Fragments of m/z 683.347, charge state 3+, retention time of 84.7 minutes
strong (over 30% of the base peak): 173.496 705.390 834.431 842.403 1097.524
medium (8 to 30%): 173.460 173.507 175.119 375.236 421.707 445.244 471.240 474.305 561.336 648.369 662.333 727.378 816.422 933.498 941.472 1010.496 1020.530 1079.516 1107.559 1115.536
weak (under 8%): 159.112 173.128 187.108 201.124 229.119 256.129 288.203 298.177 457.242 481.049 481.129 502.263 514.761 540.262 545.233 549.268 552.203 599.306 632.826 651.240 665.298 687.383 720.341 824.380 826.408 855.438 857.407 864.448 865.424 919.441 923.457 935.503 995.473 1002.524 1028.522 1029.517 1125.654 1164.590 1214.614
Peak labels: 705.390 y7+, 834.431 y8+, 842.403 b8+, 1097.524 b11-H2O+, 941.472 b9+, 648.369 y6+, 375.236 y3+, 561.336 y5+, 1107.559 y11+, 1020.530 y10+, 474.305 y4+, 1115.536 b11+, 933.498 y9+, 816.422 y8-H2O+, 1010.496 b10-H2O+, 175.119 y1+, 445.244 b4+, 727.378 b7+, 288.203 y2+, 173.128 int(SI-CO), 229.119 int(VE), 159.112 int(VS-CO), 298.177 b3+, 923.457 b9-H2O+, 502.263 b5+, 687.383 y7-H2O+, 187.108 int(VS), 201.124 int(SI), 1002.524 y10-H2O+, 1214.614 b12+
Assignment: SPIFGPQDVSSVEGSSVSIR
Conf.: confident, 98%
Mods: none
Chemical formula: C88H142N24O32
Theoretical neutral mass: 2047.0222 Da
Measured neutral mass: 2047.019 Da
Order not shown by the fragments: S1-I3, P6-Q7

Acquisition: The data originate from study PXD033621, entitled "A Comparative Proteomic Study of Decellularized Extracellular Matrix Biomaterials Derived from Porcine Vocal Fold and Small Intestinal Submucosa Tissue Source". Biological source: Sus scrofa. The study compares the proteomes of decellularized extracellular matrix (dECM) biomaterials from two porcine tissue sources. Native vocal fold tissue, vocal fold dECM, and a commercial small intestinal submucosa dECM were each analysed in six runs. The proteins were cleaved with trypsin. Source instrument: Orbitrap Fusion.